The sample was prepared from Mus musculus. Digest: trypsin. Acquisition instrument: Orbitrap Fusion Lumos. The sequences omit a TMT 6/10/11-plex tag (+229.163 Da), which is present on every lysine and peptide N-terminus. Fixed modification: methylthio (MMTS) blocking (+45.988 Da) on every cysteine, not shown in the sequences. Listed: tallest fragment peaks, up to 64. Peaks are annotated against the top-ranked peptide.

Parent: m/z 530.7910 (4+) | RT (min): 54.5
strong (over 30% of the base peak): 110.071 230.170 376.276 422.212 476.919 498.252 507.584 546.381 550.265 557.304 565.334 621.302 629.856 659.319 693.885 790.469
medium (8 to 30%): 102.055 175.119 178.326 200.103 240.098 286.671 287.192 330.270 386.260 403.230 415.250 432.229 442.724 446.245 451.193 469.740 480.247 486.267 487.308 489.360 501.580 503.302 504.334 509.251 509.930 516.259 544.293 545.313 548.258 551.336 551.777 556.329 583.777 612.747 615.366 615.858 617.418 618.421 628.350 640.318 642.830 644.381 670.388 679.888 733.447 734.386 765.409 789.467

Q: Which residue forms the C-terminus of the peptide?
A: Arginine (R)

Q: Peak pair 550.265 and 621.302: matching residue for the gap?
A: Observed difference: 71.037. Matching residue: alanine (A). Residue mass: 71.037.

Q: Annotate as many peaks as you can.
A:
  175.119 y1
  403.230 y3
  550.265 y4
  621.302 y5
  734.386 y6
  287.192 b1
  415.250 b2
  544.293 b3
  659.319 b4
  565.334 b6²⁺
  629.856 b7²⁺
  693.885 b8²⁺
  486.267 y4-CH4SO
  557.304 y5-CH4SO
  670.388 y6-CH4SO
  556.329 b6-H2O²⁺
  615.366 internal KEQ
  102.055 immonium E
  230.170 intact tag

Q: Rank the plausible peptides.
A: {"GQEDLKEQLAM[Oxidation]VER": 0.99}